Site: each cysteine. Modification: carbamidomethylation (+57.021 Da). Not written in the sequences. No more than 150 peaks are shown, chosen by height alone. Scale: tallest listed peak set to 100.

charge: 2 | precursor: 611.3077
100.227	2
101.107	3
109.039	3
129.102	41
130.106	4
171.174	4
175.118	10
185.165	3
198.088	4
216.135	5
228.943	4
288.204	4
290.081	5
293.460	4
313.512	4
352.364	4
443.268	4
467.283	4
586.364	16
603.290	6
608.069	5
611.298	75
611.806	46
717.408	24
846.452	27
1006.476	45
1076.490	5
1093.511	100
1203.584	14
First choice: KSCEMGLQLR
ID confidence: very strong, 99%
Modifications: only the fixed ones; Mass error: +0.2 ppm; Cleavages seen: 7 of 9; Observed mass: 1220.601 Da; Order not shown by the fragments: G6-Q8
Labelled peaks:
y9: 1093.511
y8: 1006.476
y7: 846.452
y6: 717.408
y5: 586.364
y1: 175.118
y9-NH3: 1076.490
b2: 216.135
internal CE: 290.081
y2: 288.204
a1: 101.107

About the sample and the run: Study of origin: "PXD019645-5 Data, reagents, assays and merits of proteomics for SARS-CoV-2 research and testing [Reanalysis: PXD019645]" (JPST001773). The proteins underwent trypsin digestion. Spectra were acquired on Orbitrap Fusion Lumos.